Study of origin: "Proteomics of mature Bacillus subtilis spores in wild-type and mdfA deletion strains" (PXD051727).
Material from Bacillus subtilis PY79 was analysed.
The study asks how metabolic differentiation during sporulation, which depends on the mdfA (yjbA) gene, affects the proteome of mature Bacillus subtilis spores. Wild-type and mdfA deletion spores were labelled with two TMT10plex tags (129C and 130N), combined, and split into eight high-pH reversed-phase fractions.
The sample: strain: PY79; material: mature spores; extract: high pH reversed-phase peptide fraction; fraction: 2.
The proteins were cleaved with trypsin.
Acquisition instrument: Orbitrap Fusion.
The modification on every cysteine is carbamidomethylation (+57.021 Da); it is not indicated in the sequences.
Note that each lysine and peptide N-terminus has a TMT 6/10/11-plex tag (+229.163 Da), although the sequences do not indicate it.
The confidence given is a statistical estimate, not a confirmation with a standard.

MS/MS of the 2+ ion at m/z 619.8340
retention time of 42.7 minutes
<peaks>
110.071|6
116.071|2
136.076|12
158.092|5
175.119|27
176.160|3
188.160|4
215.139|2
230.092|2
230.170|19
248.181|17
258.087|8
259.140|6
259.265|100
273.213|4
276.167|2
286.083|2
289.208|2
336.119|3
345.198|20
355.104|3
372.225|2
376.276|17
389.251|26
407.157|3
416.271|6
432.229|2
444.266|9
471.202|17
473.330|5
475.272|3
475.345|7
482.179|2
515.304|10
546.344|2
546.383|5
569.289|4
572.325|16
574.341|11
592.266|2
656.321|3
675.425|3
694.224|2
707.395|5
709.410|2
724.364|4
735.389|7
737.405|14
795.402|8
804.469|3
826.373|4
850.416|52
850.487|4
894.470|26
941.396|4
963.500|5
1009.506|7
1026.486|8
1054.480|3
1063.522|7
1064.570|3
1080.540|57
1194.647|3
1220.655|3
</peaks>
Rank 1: DVAGYDLTR
Confidence: firm, 99%
Other contenders: none
Molecular formula: C51[13C]4H88N13[15N]O18; Monoisotopic mass: 1237.6506 Da; Precursor mass error: +2.3 ppm; Explained intensity: 43%; Bonds covered: 8 of 8; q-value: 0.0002; Protein: Glycolate oxidase subunit GlcD (glcD, P94535); Residues: 186-194; Organism: Bacillus subtilis; Neutral mass: 1237.653 Da; Order not shown by the fragments: none
Annotated peaks: {"175.12": "y1", "276.17": "y2", "389.25": "y3", "724.36": "y6", "795.40": "y7", "894.47": "y8", "345.20": "b1", "444.27": "b2", "515.30": "b3", "572.33": "b4", "735.39": "b5", "850.42": "b6", "963.50": "b7", "158.09": "y1-NH3", "259.14": "y2-NH3", "372.23": "y3-NH3", "416.27": "a2", "707.40": "a5", "336.12": "GYD internal", "407.16": "AGYD internal", "136.08": "imm. Y", "230.17": "whole tag"}